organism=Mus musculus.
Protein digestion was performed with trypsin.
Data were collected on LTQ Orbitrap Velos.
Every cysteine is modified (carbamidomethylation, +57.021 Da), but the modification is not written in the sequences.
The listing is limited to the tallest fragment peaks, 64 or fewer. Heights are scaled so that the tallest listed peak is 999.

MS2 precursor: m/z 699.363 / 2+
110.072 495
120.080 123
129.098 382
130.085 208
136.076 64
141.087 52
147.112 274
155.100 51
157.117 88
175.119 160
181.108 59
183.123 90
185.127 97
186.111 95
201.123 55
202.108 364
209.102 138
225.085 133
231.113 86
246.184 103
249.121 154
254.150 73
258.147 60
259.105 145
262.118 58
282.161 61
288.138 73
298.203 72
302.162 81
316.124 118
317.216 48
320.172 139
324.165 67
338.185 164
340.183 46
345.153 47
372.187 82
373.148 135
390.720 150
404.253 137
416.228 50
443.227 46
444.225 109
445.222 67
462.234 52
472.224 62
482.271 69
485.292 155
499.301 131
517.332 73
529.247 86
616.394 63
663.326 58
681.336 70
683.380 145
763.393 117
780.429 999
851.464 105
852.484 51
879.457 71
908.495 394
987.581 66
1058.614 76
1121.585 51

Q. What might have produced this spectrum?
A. EFGGVGAPPSPGVAR
Confidence: 99%
Not ruled out: none

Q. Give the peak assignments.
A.
120.080 → F immonium
175.119 → y1
249.121 → a2
254.150 → internal PGV
259.105 → b2-H2O
262.118 → internal FGG
316.124 → b3-H2O
373.148 → b4-H2O
390.720 → y8^2
472.224 → b5-H2O
482.271 → y5-NH3
499.301 → y5
529.247 → b6-H2O
683.380 → y7
763.393 → y8-NH3
780.429 → y8
851.464 → y9
908.495 → y10
1121.585 → y13
Likely co-fragmented peptide: LSHANSAVVLSAVK, 2+, precursor 698.40. Ions: y1 147.112, b2 201.123, y3 317.216, y5 517.332, y10 987.581, y11 1058.614